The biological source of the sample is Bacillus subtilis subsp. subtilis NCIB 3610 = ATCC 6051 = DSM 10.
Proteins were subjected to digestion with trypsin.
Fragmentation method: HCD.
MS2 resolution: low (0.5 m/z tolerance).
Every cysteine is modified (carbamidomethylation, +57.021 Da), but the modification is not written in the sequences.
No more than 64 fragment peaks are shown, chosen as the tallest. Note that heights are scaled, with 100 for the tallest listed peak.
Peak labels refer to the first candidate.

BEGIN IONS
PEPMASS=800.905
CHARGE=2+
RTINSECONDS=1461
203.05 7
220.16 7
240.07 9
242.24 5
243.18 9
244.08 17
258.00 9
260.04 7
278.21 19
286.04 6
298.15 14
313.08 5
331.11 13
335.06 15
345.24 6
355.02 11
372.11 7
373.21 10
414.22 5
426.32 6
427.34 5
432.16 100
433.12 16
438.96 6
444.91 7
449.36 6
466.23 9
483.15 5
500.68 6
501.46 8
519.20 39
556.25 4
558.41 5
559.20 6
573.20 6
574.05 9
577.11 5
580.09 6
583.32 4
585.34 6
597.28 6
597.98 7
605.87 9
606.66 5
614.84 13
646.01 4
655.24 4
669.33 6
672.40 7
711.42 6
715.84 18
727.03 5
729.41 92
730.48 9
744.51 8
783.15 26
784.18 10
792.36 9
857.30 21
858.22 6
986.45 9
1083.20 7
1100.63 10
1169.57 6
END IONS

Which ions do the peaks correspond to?
m/z 278.21: y2
m/z 335.06: y3
m/z 432.16: y4
m/z 519.20: y5
m/z 729.41: y7
m/z 857.30: y8
m/z 986.45: y9
m/z 1100.63: y10
m/z 614.84: y11^2+
m/z 672.40: y12^2+
m/z 715.84: y13^2+
m/z 258.00: b3
m/z 373.21: b4
m/z 744.51: b7
m/z 1169.57: b11
m/z 260.04: y2-H2O
m/z 414.22: y4-H2O
m/z 711.42: y7-H2O
m/z 605.87: y11-H2O^2+
m/z 240.07: b3-H2O
m/z 355.02: b4-H2O
m/z 483.15: b5-H2O
m/z 597.28: b6-H2O
m/z 345.24: a4
m/z 433.12: y4 13C
m/z 730.48: y7 13C
m/z 858.22: y8 13C

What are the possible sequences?
GLSDQNEKPISPGMK
Reliability: 99%
Not ruled out: none close

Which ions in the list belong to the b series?
b3, b4, b7 and b11.

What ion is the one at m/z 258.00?
m/z 258.00 is identified as b3, representing the first 3 residues (GLS), charge 1+.